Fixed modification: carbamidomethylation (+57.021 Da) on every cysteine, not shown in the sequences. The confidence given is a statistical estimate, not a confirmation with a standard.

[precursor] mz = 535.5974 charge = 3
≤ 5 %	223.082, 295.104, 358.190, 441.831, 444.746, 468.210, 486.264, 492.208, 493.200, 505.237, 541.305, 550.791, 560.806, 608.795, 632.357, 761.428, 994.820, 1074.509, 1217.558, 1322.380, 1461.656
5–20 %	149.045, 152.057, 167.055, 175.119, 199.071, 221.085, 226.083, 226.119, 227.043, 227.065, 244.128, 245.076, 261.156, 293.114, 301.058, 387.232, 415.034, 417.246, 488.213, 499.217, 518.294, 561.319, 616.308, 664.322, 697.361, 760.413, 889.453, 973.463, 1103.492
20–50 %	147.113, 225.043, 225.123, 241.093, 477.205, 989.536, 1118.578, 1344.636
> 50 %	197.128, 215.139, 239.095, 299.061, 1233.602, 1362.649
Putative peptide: EIEDETDRVTGVNK
Assignment confidence: very high, 99%
Theoretical neutral mass: 1603.7689 Da; Mass error: +0.9 ppm; Bond coverage: 10 of 13; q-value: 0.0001; Source protein: Dynamin-1-like protein drp-1 (drp-1, Q8WQC9); Taxon: Caenorhabditis elegans
Ion assignments: 1233.602 [y11], 215.139 [a2], 1362.649 [y12], 1344.636 [b12], 989.536 [y9], 1118.578 [y10], 147.113 [y1], 225.123 [b2-H2O], 261.156 [y2], 417.246 [y4], 227.065 [int(ED-H2O)], 244.128 [y2-NH3], 245.076 [int(ED)], 518.294 [y5], 387.232 [y7++], 608.795 [y11-NH3++], 444.746 [y8++], 550.791 [y10-H2O++], 486.264 [y9-H2O++]

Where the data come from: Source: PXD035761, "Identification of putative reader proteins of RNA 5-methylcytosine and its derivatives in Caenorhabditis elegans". In terms of species, the sample is from Caenorhabditis elegans. Sample conditions: material: whole worm lysate, RNA bait pulldown; time: gravid adult; medium: NGM plates with E. coli HB101. Enzymatic digestion was performed using trypsin. Data were collected on Q Exactive. Charge deconvolution was applied to those fragments whose charge was readable.